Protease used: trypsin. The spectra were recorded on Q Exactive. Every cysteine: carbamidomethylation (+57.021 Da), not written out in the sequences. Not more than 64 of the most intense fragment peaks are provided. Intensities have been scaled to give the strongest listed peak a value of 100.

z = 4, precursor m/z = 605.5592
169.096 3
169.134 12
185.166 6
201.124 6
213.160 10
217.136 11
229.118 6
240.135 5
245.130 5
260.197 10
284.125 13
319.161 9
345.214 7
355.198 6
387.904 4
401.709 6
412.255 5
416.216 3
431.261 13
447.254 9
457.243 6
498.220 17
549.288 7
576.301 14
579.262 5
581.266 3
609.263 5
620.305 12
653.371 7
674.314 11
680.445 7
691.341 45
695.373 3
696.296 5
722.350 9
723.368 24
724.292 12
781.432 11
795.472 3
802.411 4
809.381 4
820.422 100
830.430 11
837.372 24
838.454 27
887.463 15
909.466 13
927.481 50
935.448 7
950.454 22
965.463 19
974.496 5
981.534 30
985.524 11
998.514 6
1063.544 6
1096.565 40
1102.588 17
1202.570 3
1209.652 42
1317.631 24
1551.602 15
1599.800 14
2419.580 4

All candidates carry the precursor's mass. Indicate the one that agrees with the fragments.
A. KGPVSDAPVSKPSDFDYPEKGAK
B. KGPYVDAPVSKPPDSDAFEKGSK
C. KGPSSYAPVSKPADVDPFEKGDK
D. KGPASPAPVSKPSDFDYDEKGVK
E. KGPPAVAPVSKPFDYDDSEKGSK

KGPSSYAPVSKPADVDPFEKGDK, labeled C. Matching the b and y ions to the spectrum gives 0 for A, 2 for B, 14 for C, 0 for D and 1 for E.

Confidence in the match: almost certain, 99%
Peak identities: 169.10 [b2-NH3], 284.13 [internal PAD], 319.16 [y3], 355.20 [internal APVS], 401.71 [y7-H2O^2+], 412.26 [internal PVSK], 447.25 [y4], 457.24 [b5], 498.22 [internal PADVD], 576.30 [y5], 620.31 [b6], 674.31 [b7-NH3], 691.34 [b7], 723.37 [y6], 802.41 [y7-H2O], 820.42 [y7], 887.46 [b9], 935.45 [y8], 974.50 [b10], 1102.59 [b11], 1202.57 [y11-H2O], 1317.63 [y12], 1599.80 [b16]